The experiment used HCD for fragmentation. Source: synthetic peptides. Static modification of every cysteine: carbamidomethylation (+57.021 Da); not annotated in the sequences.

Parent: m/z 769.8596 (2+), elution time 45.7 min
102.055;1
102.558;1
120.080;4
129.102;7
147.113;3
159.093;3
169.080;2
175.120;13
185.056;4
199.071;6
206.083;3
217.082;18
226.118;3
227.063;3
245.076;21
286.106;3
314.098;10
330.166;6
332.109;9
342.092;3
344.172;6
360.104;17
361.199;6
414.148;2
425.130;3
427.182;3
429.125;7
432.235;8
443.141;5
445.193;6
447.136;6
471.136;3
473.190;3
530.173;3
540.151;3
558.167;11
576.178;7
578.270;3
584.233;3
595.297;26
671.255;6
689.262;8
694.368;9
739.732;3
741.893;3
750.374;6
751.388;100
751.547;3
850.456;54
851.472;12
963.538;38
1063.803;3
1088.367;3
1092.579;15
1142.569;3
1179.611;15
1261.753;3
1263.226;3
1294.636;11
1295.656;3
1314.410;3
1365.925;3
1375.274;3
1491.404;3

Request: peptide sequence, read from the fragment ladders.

The precursor ion (m/z 769.8596, charge 2+) has a neutral mass of 1537.705 Da.

y series read C-terminus first; origin at water plus a proton (19.018):
y1 175.120: +156.102 = R
y2 361.199: +186.079 = W
y3 432.235: +71.036 = A
y4 595.297: +163.062 = Y
y5 694.368: +99.071 = V
y6 751.388: +57.020 = G
y7 850.456: +99.068 = V
y8 963.538: +113.082 = L/I
y9 1092.579: +129.041 = E
y10 1179.611: +87.032 = S
y11 1294.636: +115.025 = D
Last y -> MH+ (whole peptide): 244.08 = a gap consistent with D + E, or M(+15.99) + P

Beginning at a proton (1.007), read the b ions from the N-terminus:
b2 245.076: +244.069 = a gap consistent with D + E, or M(+15.99) + P
b3 360.104: +115.028 = D
b4 447.136: +87.032 = S
b5 576.178: +129.042 = E
b6 689.262: +113.084 = L/I

These steps get as far as (244.069 Da)DSELVGVYAWR, leaving the gaps open. Any L could be I.

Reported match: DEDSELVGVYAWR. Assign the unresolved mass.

DE accounts for the 244.069 gap (calc. 244.070).
Total: 1537.705 Da calculated, 1537.705 Da from the precursor.

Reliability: very high, 99%
Peak labels:
- y6, 751.39
- y7, 850.46
- y8, 963.54
- y4, 595.30
- b2, 245.08
- a2, 217.08
- b3, 360.10
- y9, 1092.58
- y10, 1179.61
- y1, 175.12
- b5-H2O, 558.17
- y11, 1294.64
- a3, 332.11
- y5, 694.37
- b6, 689.26
- y3, 432.24
- b4-H2O, 429.13
- b5, 576.18
- int SEL, 330.17
- y2, 361.20
- y2-NH3, 344.17
- int DSEL, 445.19
- b4, 447.14
- b6-H2O, 671.26
- y4-NH3, 578.27
- b3-H2O, 342.09
- imm W, 159.09
- b2-H2O, 227.06
- imm E, 102.06